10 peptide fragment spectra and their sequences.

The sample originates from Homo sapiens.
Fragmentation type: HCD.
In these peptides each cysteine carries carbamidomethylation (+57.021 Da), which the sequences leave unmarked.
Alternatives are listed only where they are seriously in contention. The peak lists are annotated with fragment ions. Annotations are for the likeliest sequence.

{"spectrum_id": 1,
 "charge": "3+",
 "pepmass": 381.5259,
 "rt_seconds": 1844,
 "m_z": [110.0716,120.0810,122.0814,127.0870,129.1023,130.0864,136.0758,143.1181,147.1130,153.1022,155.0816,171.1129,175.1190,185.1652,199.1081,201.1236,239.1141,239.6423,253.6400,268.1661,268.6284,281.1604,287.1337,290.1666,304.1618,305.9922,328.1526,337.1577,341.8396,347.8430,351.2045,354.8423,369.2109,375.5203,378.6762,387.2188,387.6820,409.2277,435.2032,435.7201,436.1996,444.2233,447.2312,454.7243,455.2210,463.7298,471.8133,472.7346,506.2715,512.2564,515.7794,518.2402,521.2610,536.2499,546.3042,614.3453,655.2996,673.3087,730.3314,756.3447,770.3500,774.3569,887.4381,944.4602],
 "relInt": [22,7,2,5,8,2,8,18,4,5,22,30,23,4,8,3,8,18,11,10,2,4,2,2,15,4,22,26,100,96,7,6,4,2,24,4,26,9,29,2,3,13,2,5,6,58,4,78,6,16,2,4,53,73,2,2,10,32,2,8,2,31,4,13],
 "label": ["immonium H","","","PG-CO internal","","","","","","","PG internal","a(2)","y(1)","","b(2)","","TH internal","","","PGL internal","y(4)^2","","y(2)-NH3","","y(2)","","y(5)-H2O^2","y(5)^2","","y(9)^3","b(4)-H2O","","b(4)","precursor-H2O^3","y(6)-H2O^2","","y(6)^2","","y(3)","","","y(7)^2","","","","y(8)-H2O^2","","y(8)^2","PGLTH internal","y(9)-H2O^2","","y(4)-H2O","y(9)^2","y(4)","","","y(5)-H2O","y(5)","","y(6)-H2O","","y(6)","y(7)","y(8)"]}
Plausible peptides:
- TPGLTHTMER (prob. 99%)
Mods: none
Theoretical neutral mass: 1141.5550 Da
Error: +0.8 ppm
Precursor neutral mass: 1141.556 Da

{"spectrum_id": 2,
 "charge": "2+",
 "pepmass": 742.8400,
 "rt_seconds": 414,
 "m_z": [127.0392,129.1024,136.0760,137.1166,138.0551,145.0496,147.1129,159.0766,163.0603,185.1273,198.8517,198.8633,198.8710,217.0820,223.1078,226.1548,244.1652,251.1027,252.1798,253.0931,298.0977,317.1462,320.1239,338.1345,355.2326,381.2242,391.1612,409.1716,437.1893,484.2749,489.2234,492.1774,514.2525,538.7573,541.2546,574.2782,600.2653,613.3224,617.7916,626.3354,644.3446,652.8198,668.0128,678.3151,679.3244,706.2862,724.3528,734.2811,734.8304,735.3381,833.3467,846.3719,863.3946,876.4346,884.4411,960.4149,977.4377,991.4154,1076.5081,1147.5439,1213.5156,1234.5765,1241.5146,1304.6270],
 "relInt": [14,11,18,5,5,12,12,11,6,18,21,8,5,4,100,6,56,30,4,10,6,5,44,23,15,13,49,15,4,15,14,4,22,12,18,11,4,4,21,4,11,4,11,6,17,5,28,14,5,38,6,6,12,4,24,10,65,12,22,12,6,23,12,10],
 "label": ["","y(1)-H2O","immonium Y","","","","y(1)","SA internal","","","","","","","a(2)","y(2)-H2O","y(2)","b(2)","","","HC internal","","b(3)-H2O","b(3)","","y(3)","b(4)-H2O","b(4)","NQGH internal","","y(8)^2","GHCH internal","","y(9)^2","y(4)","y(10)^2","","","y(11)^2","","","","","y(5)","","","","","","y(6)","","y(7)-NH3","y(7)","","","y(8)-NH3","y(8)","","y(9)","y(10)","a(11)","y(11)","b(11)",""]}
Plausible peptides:
- SYSAVNQGHCHPK (prob. 99%)
Mods: only the fixed ones
Theoretical neutral mass: 1483.6626 Da
Error: +1.9 ppm
Precursor neutral mass: 1483.665 Da

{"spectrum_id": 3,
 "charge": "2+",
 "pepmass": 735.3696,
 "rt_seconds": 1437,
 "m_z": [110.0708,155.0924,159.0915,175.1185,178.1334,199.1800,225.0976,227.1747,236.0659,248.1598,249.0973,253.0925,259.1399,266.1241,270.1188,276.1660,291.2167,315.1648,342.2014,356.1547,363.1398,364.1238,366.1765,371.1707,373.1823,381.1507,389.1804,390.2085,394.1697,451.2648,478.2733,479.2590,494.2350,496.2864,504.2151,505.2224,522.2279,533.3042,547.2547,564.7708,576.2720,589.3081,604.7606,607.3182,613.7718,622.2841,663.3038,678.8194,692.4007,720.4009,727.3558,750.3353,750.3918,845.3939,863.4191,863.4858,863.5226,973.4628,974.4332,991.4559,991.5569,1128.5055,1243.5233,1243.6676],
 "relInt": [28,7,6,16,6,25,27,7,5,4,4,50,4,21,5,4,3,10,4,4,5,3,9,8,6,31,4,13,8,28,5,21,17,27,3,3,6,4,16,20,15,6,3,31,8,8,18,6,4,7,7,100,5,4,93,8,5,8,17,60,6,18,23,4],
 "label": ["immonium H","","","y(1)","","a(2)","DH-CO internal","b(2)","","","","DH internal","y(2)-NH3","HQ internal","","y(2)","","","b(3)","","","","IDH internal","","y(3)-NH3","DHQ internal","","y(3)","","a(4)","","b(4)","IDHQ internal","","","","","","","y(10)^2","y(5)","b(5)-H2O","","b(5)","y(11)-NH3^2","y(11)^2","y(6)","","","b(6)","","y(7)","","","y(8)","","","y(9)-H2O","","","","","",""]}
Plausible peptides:
- LIDHQISSGENTR (prob. 99%)
Mods: none
Theoretical neutral mass: 1468.7270 Da
Error: -1.6 ppm
Precursor neutral mass: 1468.725 Da

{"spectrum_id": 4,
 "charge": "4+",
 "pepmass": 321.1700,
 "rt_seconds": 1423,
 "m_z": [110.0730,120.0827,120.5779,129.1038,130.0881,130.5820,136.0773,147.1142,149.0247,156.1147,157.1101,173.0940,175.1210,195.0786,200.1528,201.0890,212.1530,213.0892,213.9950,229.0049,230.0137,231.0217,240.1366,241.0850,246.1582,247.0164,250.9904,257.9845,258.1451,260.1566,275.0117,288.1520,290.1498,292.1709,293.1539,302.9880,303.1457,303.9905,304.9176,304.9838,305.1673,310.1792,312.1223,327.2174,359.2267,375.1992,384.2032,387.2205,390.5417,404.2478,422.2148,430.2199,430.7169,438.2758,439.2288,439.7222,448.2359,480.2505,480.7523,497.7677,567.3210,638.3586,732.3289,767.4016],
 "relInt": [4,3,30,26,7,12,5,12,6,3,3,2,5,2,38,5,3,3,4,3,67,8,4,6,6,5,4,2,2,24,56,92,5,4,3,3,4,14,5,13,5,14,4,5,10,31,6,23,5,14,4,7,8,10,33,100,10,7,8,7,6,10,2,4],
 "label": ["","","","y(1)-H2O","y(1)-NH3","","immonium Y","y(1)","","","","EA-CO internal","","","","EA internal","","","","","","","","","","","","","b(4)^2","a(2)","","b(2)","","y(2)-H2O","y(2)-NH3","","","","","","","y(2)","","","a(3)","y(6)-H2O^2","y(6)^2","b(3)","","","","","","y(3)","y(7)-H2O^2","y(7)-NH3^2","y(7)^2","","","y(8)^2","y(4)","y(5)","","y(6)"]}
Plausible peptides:
- RMVQEAEKYK (prob. 90%)
Mods: none
Theoretical neutral mass: 1280.6547 Da
Error: -3.0 ppm
Precursor neutral mass: 1280.651 Da

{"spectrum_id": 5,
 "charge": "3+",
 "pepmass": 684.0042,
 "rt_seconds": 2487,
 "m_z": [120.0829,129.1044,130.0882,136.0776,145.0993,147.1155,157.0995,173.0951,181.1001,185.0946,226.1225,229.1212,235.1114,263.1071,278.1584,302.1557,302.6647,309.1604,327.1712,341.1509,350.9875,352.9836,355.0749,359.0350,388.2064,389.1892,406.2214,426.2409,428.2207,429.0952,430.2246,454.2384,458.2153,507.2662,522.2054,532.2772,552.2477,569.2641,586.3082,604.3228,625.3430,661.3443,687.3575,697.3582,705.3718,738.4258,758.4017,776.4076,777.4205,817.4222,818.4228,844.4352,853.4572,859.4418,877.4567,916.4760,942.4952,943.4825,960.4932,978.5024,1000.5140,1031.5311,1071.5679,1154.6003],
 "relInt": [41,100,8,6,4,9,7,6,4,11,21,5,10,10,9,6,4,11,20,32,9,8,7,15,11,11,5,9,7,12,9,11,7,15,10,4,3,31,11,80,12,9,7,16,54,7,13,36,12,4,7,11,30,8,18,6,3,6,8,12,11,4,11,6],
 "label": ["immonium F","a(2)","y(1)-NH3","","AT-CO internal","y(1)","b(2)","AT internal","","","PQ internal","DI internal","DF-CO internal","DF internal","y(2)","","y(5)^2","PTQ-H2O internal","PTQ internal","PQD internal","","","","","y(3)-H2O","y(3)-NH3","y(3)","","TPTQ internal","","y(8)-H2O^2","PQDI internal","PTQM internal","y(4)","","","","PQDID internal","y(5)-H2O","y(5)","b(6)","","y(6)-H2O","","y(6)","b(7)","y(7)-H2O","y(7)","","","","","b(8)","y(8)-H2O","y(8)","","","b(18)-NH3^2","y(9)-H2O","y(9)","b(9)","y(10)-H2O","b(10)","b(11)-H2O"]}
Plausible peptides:
- GVKPQDIDFATTATPTQMK via the M+1 peak (prob. 90%)
Mods: none
Theoretical neutral mass: 2048.0248 Da
Precursor neutral mass: 2048.991 Da (M+1 peak)

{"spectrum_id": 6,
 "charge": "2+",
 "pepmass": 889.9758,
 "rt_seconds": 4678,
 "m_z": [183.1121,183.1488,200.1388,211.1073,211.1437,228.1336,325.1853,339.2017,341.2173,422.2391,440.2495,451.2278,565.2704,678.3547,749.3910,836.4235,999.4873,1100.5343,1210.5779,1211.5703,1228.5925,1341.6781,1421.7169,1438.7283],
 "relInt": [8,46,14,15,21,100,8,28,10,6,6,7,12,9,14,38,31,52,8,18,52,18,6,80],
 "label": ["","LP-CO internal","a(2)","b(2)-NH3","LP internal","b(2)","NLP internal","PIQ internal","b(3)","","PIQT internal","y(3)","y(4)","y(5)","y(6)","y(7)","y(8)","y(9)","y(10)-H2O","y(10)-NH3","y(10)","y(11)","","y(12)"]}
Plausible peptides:
- INLPIQTYSALNFRE (prob. 99%)
Mods: none
Theoretical neutral mass: 1777.9363 Da
Error: +0.4 ppm
Precursor neutral mass: 1777.937 Da

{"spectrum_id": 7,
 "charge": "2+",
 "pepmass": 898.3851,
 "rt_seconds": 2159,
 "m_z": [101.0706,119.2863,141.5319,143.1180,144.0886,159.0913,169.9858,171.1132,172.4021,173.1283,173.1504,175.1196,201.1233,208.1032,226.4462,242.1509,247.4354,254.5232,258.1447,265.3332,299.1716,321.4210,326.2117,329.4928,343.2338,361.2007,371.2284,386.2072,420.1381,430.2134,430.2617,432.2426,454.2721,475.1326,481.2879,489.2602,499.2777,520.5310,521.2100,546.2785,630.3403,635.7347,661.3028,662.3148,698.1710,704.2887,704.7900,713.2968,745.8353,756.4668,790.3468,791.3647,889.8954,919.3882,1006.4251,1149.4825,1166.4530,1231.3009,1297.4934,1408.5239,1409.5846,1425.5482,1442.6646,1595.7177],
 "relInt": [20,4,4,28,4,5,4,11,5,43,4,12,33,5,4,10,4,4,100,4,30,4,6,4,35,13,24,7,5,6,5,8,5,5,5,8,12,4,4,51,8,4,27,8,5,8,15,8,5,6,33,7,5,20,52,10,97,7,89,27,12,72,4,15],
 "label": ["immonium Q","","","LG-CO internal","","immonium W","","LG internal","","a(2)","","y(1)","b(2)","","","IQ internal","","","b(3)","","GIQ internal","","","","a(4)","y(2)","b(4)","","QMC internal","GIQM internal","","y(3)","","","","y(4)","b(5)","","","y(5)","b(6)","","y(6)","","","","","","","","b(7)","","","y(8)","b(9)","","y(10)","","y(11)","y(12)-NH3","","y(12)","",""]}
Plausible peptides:
- SLGIQMCSEEN[Deamidated]GGAWR (prob. 99%)
Mods: deamidation on N11
Theoretical neutral mass: 1794.7665 Da
Error: -6.1 ppm
Precursor neutral mass: 1794.756 Da

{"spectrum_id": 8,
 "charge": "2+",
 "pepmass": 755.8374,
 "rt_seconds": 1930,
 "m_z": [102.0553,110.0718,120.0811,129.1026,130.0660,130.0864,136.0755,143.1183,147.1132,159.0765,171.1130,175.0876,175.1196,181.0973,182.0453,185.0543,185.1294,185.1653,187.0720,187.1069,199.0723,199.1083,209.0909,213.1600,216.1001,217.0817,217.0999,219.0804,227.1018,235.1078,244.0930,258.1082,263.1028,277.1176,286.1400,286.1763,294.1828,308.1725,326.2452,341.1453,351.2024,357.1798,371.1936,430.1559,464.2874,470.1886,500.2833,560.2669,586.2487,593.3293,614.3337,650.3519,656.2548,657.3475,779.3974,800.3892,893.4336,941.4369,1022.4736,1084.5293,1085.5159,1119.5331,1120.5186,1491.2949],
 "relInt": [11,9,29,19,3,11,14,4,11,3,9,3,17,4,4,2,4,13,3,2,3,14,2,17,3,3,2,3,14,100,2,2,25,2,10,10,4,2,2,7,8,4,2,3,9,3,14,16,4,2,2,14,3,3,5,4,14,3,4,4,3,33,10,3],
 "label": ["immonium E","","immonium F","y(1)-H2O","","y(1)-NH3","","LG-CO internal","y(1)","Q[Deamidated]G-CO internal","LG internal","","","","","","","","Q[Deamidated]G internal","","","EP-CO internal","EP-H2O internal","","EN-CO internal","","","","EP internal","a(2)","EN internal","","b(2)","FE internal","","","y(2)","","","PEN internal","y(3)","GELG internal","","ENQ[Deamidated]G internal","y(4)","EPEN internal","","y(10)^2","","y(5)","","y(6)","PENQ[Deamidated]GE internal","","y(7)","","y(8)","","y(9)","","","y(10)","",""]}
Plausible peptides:
- DFEPENQ[Deamidated]GELGFK (prob. 95%)
Mods: deamidation on Q7
Theoretical neutral mass: 1509.6624 Da
Error: -1.4 ppm
Precursor neutral mass: 1509.660 Da

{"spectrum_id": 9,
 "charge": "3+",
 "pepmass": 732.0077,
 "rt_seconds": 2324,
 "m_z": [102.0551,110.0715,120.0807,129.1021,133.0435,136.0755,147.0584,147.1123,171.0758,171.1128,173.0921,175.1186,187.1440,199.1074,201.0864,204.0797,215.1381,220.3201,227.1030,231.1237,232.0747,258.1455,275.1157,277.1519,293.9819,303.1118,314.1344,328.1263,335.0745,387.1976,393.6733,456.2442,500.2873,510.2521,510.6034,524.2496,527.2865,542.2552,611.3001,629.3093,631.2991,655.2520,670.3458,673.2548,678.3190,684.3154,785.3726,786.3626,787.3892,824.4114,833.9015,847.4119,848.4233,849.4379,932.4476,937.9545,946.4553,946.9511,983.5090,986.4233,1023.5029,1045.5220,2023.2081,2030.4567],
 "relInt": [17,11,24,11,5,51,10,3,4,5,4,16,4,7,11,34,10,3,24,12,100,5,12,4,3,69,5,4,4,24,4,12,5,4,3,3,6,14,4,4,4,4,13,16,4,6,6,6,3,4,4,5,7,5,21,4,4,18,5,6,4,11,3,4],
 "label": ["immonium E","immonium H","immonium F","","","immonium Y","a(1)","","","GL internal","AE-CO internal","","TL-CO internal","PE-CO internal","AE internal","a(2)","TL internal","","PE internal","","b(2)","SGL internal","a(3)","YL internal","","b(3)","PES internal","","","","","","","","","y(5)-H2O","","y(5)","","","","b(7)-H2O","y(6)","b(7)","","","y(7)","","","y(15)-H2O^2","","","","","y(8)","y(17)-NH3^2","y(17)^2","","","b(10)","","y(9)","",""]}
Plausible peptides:
- [Carbamyl]-MGAPESGLAEYLFDKHTLGD (prob. 90%)
Mods: carbamylation on the N-terminus
Theoretical neutral mass: 2193.0048 Da
Error: -1.6 ppm
Precursor neutral mass: 2193.001 Da

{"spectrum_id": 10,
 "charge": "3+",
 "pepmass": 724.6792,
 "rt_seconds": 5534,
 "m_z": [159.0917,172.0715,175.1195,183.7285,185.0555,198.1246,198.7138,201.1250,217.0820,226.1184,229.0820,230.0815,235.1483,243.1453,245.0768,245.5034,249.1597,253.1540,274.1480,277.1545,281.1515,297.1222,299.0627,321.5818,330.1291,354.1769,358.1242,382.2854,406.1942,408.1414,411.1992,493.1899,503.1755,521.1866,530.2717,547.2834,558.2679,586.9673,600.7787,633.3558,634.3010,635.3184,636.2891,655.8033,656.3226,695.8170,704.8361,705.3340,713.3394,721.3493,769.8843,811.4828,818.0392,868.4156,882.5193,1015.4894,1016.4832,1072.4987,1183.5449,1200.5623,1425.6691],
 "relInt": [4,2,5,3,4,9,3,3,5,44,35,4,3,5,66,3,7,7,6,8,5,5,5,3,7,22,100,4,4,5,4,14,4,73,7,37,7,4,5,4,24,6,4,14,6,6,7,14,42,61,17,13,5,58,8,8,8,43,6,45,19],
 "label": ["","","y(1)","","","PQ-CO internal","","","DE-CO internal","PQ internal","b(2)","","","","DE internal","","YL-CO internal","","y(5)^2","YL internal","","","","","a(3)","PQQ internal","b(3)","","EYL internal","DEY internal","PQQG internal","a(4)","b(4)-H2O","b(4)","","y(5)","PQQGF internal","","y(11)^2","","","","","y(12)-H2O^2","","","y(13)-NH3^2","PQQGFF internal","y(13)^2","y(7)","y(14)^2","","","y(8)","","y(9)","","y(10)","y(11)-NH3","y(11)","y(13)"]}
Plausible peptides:
- [Acetyl]-ADEYLIPQQGFFSSPSTSR (prob. 99%)
Mods: acetylation on the N-terminus
Theoretical neutral mass: 2171.0171 Da
Error: -0.6 ppm
Precursor neutral mass: 2171.016 Da